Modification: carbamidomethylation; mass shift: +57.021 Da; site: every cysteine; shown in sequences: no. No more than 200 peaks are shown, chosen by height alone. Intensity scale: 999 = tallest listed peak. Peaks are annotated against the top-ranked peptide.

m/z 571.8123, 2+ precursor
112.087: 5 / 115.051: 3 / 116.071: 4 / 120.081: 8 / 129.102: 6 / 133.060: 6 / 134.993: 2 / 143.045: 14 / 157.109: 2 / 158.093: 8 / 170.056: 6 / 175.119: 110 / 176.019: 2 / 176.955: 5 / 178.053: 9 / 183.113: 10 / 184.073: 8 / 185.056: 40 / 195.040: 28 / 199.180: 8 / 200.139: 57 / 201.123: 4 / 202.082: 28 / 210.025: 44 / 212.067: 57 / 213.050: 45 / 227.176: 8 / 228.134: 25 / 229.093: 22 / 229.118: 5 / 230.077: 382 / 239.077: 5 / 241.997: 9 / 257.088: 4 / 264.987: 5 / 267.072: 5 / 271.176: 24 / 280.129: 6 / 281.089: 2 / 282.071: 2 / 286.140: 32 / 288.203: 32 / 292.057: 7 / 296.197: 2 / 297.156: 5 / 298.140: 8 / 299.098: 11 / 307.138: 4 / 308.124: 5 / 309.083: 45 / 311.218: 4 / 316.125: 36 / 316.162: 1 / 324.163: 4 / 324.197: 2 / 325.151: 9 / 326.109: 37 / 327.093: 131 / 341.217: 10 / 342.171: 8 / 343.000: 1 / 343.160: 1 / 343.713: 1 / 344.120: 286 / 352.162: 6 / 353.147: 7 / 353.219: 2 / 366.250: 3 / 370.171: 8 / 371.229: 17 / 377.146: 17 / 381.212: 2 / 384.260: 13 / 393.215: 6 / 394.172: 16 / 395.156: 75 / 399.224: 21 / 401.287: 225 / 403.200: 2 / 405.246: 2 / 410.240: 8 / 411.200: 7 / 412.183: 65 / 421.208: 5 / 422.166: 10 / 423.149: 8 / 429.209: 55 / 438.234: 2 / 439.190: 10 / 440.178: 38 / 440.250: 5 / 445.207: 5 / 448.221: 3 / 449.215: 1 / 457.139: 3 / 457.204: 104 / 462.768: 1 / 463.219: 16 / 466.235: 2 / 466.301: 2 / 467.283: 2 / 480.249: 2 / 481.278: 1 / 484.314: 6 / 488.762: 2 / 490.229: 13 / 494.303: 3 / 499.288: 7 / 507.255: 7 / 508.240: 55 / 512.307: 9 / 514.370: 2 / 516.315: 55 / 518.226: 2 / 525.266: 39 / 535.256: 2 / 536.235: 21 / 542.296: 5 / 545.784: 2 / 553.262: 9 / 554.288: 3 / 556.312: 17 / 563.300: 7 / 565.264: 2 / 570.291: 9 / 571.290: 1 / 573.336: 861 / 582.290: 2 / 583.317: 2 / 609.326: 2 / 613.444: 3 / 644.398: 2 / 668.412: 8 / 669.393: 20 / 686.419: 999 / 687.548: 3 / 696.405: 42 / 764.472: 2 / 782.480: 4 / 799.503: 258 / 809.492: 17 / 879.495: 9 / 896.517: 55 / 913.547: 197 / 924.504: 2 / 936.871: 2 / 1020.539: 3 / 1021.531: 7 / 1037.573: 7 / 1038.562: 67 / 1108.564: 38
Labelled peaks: 175.119 = y1+, 288.203 = y2+, 401.287 = y3+, 516.315 = y4+, 686.419 = y6+, 343.713 = y6++, 799.503 = y7+, 913.547 = y8+, 230.077 = b2+, 344.120 = b3+, 457.204 = b4+, 157.109 = y1-H2O+, 158.093 = y1-NH3+, 271.176 = y2-NH3+, 384.260 = y3-NH3+, 499.288 = y4-NH3+, 556.312 = y5-NH3+, 668.412 = y6-H2O+, 669.393 = y6-NH3+, 782.480 = y7-NH3+, 896.517 = y8-NH3+, 212.067 = b2-H2O+, 213.050 = b2-NH3+, 326.109 = b3-H2O+, 327.093 = b3-NH3+, 439.190 = b4-H2O+, 440.178 = b4-NH3+, 553.262 = b5-NH3+, 202.082 = a2+, 316.125 = a3+, 429.209 = a4+, 563.300 = p-NH3++, 199.180 = int(LL-CO), 200.139 = int(NL-CO), 201.123 = int(DL-CO), 227.176 = int(LL), 228.134 = int(NL), 229.093 = int(NN), 229.118 = int(DL), 286.140 = int(LGD), 341.217 = int(NLL), 399.224 = int(LLGD), 112.087 = immonium R-NH3
First choice: DNNLLGDLLR (99%)
Mods: none
Calculated monoisotopic mass: 1141.6091 Da
Bonds covered: 7 of 9
Protein's organism: Acanthamoeba castellanii
Precursor neutral mass: 1141.610 Da

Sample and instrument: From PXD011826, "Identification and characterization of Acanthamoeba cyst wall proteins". The biological material was derived from Acanthamoeba castellanii str. Neff. Experimental condition: strain: Neff; material: purified mature cyst walls. Cleaved with trypsin.